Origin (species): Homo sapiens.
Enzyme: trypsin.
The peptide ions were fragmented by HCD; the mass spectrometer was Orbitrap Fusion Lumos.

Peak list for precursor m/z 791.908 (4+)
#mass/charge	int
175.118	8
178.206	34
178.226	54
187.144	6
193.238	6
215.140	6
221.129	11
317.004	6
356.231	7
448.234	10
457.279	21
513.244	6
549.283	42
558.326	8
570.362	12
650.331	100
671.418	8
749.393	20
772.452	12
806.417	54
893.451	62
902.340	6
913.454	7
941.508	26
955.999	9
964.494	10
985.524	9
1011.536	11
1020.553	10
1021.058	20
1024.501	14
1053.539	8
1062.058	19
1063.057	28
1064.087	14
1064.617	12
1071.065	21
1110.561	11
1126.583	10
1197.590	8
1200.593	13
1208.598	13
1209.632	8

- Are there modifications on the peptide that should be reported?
  Yes, the peptide has a diglycine remnant of ubiquitin on K3 and carbamidomethylation on C26.

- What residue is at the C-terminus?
  R, arginine.

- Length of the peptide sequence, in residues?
  A total of 28 residues.

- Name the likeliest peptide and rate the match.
  TLK(+114.04)LTTPTYGDLNHLVSATMSGVTTC(+57.02)LR
Confidence: confident
Other contenders: none

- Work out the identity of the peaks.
  y(1) (175.12); a(2) (187.14); b(2) (215.14); internal-LK(+114.04) (356.23); y(3) (448.23); b(3) (457.28); y(4) (549.28); internal-K(+114.04)LTT (558.33); b(4) (570.36); y(5) (650.33); b(5) (671.42); y(6) (749.39); b(6) (772.45); y(7) (806.42); y(8) (893.45); b(16)^2 (941.51); b(18)-H2O^2 (1011.54); b(18)^2 (1020.55); b(18)^2 iso1 (1021.06); y(9) (1024.50); b(19)-H2O^2 (1062.06); b(19)^2 (1071.07); b(22)^2 (1208.60)

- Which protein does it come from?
  Tubulin beta-4A chain (TUBB4A, P04350), residues 214 to 241 (other genes whose proteins hold it: 4).